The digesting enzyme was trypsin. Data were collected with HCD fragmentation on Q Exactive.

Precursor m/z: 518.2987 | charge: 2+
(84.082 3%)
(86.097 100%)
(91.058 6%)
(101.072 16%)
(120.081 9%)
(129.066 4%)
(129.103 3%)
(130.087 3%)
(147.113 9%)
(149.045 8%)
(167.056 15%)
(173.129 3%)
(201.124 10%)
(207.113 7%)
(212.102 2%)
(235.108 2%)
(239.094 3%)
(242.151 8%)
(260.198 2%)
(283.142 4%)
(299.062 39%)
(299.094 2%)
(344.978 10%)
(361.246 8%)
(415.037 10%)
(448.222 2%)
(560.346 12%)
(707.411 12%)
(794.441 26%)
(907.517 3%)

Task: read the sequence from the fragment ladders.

Converting the precursor at m/z 518.2987 (2+) to neutral mass gives 1034.583 Da.

Starting from water plus a proton (19.018), the y series reads from the C-terminus:
y1 147.113: +128.095 = K
y2 260.198: +113.085 = L/I
y3 361.246: +101.048 = T
y5 560.346: +199.100 = maybe A + Q; order not shown
y6 707.411: +147.065 = F
y7 794.441: +87.030 = S
Final y -> MH+: 241.15 = maybe L/I + Q; order not shown

Series: b; read from: N-terminus; start: a proton (1.007):
b? 129.066: +128.059 = maybe Q, or A + G; order not shown
b? 242.151: +113.085 = L/I

Putting the steps together: [128.059]LSF[199.100]TLK. This is not a full sequence. L is written for L/I.

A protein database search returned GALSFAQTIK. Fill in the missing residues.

- GA: calculated 128.059, observed 128.059
- AQ: calculated 199.096, observed 199.100
Peptide mass: 1034.576 Da (calculated).

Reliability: 0.99
Assigned peaks: {"147.113": "y1", "260.198": "y2", "361.246": "y3", "560.346": "y5", "707.411": "y6", "794.441": "y7", "129.066": "b2", "242.151": "b3", "129.103": "y1-H2O", "130.087": "y1-NH3", "101.072": "a2", "173.129": "internal LS-CO", "201.124": "internal LS", "207.113": "internal SF-CO", "235.108": "internal SF", "448.222": "internal FAQT", "84.082": "imm. K-NH3", "86.097": "imm. L/I", "120.081": "imm. F"}